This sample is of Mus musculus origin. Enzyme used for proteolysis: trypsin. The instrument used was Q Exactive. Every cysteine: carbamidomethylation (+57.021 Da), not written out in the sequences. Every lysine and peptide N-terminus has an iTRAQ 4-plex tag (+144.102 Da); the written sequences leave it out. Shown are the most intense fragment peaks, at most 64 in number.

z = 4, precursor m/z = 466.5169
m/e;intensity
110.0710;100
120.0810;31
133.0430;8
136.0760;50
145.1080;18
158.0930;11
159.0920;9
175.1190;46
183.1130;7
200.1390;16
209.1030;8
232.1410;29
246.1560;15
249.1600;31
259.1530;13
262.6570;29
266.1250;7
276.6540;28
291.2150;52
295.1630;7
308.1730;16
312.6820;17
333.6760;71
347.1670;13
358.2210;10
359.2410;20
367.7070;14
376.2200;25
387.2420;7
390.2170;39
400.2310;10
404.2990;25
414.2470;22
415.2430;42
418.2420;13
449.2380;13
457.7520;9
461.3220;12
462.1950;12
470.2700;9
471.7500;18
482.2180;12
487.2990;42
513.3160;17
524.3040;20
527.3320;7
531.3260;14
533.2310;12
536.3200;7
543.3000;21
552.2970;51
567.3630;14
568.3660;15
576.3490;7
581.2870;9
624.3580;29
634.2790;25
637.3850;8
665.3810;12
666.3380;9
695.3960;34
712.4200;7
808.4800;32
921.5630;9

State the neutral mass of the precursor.
Evaluating 4 × (m/z − 1.00728) gives 1862.038 Da.

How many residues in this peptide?
The peptide has 15 residues.

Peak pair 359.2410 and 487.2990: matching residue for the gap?
gap=128.0580; residue=glutamine (Q); residue mass=128.0586

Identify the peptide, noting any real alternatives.
NVGHNIYILAHQLAR, secure, 99%

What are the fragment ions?
110.0710: imm. H
136.0760: imm. Y
145.1080: tag ion
158.0930: y1-NH3
175.1190: y1
209.1030: internal-AH
246.1560: y2
259.1530: b1
266.1250: internal-HQ
276.6540: b4++
312.6820: y5++
333.6760: b5++
358.2210: b2
359.2410: y3
390.2170: b6++
415.2430: b3
470.2700: y4-NH3
471.7500: b7++
487.2990: y4
524.3040: a4
552.2970: b4
624.3580: y5
666.3380: b5
695.3960: y6
808.4800: y7
921.5630: y8

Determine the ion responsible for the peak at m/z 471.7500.
m/z 471.7500 is b7++: the first 7 residues (NVGHNIY), charge 2+.

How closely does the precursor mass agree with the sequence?
The expected m/z is 466.5172, making the error -0.6 ppm.